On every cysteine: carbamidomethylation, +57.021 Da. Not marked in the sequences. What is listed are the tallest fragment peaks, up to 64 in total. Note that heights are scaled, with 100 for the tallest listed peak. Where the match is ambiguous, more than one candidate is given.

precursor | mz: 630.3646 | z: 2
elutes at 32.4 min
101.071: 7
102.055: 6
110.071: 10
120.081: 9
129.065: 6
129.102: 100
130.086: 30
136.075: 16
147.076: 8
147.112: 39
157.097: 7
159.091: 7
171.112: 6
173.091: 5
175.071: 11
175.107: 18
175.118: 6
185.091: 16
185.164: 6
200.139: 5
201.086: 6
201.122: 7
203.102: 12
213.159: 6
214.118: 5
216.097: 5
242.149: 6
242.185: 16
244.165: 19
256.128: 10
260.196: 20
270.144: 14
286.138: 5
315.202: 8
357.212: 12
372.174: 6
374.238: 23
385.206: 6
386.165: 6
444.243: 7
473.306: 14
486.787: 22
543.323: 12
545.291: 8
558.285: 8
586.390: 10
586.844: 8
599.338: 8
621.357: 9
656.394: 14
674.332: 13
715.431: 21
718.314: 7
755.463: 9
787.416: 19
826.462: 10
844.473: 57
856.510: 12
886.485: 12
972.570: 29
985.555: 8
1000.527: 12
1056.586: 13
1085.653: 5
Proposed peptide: SSLKEEIVNLK
Probability correct: 99%
Calculated mass: 1258.7133 Da | Precursor mass error: +1.1 ppm | Matched intensity: 66% | Backbone bonds with an ion: 10 of 10 | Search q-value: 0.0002 | Observed mass: 1258.715 Da
Ion assignments: {"y(1)": 147.11, "y(2)": 260.20, "y(3)": 374.24, "y(4)": 473.31, "y(5)": 586.39, "y(6)": 715.43, "y(7)": 844.47, "y(8)": 972.57, "y(8)(2+)": 486.79, "y(9)": 1085.65, "y(10)(2+)": 586.84, "b(2)": 175.07, "b(5)": 545.29, "b(6)": 674.33, "b(7)": 787.42, "b(8)": 886.49, "b(9)": 1000.53, "y(1)-18": 129.10, "y(1)-17": 130.09, "y(2)-18": 242.19, "y(3)-17": 357.21, "y(7)-18": 826.46, "b(3)-18": 270.14, "b(7)-18(2+)": 385.21, "a(2)": 147.08, "p-18(2+)": 621.36, "IV-28 internal": 185.16, "SL internal": 201.12, "IV internal": 213.16, "VN internal": 214.12, "EEI internal": 372.17, "imm(E)": 102.06}

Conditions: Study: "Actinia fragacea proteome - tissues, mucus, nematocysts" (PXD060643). Taxonomy: Actinia fragacea. Conditions of this sample: extract: SDT buffer protein extract, trypsin digest. Proteolysis: trypsin. Instrument of acquisition: Q Exactive HF.